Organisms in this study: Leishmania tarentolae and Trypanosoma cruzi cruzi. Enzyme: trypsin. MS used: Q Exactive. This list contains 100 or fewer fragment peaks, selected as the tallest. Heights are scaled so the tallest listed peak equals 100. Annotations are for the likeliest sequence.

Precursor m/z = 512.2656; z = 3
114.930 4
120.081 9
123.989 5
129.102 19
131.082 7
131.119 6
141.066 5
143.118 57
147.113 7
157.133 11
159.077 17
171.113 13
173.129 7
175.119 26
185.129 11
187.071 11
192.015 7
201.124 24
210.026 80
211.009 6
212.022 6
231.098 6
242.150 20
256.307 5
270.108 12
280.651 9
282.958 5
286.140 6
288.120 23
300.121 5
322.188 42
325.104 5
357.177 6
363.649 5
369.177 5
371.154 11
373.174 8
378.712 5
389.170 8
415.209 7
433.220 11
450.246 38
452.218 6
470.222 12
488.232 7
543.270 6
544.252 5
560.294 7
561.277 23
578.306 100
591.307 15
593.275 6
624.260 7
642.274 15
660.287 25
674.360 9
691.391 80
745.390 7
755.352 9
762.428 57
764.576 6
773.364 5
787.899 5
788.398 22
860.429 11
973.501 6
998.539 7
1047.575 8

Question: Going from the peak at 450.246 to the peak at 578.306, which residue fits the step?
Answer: The gap amounts to 128.060; the matching residue is glutamine (Q) at residue mass 128.059.

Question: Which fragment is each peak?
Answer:
175.119	y1 +R
322.188	y2 +F
450.246	y3 +Q
578.306	y4 +Q
691.391	y5 +L
762.428	y6 +A
159.077	b2 +TG
288.120	b3 +E
389.170	b4 +T
488.232	b5 +V
660.287	b7 +GD
773.364	b8 +I
433.220	y3-NH3
560.294	y4-H2O
561.277	y4-NH3
674.360	y5-NH3
141.066	b2-H2O
270.108	b3-H2O
371.154	b4-H2O
470.222	b5-H2O
642.274	b7-H2O
755.352	b8-H2O
131.082	a2
157.133	int. IA-CO
173.129	int. TV-CO
185.129	int. IA
187.071	int. GE
201.124	int. TV
231.098	int. ET
242.150	int. LQ
286.140	int. GDI
357.177	int. GDIA
373.174	int. TVGD
120.081	imm. F

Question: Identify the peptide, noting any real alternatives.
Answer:
#1 TGETVGDIALQQFR 0.99

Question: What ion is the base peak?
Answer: For m/z 578.306, the assignment is y4: the last 4 residues (QQFR), charge 1+.